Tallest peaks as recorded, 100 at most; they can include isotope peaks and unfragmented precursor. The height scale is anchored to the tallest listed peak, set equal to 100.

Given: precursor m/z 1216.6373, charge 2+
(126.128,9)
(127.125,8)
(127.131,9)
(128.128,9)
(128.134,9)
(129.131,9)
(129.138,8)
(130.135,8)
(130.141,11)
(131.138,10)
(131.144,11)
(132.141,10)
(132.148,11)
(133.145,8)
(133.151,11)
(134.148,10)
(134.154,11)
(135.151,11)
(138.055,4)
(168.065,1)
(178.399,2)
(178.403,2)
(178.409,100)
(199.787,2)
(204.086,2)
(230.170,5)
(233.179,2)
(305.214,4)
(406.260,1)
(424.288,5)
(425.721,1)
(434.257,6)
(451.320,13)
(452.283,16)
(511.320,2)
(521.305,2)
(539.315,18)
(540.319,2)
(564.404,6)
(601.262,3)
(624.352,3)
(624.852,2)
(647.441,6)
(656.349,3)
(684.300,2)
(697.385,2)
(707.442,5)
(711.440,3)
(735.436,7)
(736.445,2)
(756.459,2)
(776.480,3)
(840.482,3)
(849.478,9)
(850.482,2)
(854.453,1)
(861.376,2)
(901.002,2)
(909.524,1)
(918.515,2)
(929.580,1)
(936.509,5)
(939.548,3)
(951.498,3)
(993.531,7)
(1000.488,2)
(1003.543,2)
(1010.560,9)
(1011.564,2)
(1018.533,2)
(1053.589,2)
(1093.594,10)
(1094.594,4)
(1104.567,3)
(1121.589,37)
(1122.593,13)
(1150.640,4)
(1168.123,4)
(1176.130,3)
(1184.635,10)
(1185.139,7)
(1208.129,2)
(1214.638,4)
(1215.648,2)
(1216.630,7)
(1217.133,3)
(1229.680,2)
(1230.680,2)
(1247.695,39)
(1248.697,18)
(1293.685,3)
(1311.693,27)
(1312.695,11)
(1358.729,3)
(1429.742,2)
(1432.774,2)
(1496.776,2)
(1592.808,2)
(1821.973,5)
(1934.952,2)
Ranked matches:
- (tmtpro)-FSPVNSGQPPNYEM(ox)LK(tmtpro) (confidence 99%)
Modifications: a TMTpro tag on the N-terminus, oxidation on M14 and a TMTpro tag on K16 | Molecular formula: C97[13C]14H172N22[15N]4O32S | Calculated monoisotopic mass: 2431.2703 Da | Share of listed intensity explained: 73% | Backbone bonds with an ion: 13 of 15 | Measured neutral mass: 2431.260 Da | Specificity: one end was not made by the enzyme | Order not fixed by the main ion series: P3-V4, P10-N11
Matched peaks:
451.32 → y1 +K(tmtpro)
564.40 → y2 +L
711.44 → y3 +M(ox)
840.48 → y4 +E
1003.54 → y5 +Y
1214.64 → y7 +PN
1311.69 → y8 +P
656.35 → y8^2
1496.78 → y10 +GQ
452.28 → b1 +(tmtpro)-F
539.32 → b2 +S
735.44 → b4 +PV
849.48 → b5 +N
936.51 → b6 +S
993.53 → b7 +G
1121.59 → b8 +Q
1429.74 → b11 +PPN
1592.81 → b12 +Y
647.44 → y3-CH4SO
776.48 → y4-CH4SO
939.55 → y5-CH4SO
1053.59 → y6-CH4SO
1150.64 → y7-CH4SO
1247.70 → y8-CH4SO
1293.69 → y8-H2O
624.35 → y8-CH4SO^2
1432.77 → y10-CH4SO
521.31 → b2-H2O
1104.57 → b8-NH3
424.29 → a1
511.32 → a2
707.44 → a4
1093.59 → a8
1184.64 → prec-CH4SO^2
1208.13 → prec-NH3^2
601.26 → int PPNYE
305.21 → cleaved tag
126.13 → reporter ion
127.13 → reporter ion
127.13 → reporter ion
128.13 → reporter ion
128.13 → reporter ion
129.13 → reporter ion
129.14 → reporter ion
130.14 → reporter ion
130.14 → reporter ion
131.14 → reporter ion
131.14 → reporter ion
132.14 → reporter ion
132.15 → reporter ion
133.15 → reporter ion
133.15 → reporter ion
134.15 → reporter ion
134.15 → reporter ion
135.15 → reporter ion
540.32 → b2+i
624.85 → y8-CH4SO^2+i
736.45 → b4+i
850.48 → b5+i
1094.59 → a8+i
1122.59 → b8+i
1185.14 → prec-CH4SO^2+i
1215.65 → y7+i
1248.70 → y8-CH4SO+i
1312.70 → y8+i

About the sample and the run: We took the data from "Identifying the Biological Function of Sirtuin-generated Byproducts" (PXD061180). The sample comes from Homo sapiens. Sample conditions: strain: HCT116; material: cell lysate; extract: soluble fraction after 48-58 °C heat gradient; multiplexed treatments: water control, O-acetyl-ADP-ribose, ADP-ribose, nicotinamide, NAD, AMP (1 mM each). The peptides come from proteins digested with trypsin. Mass spectrometer Orbitrap Fusion Lumos, fragmentation HCD.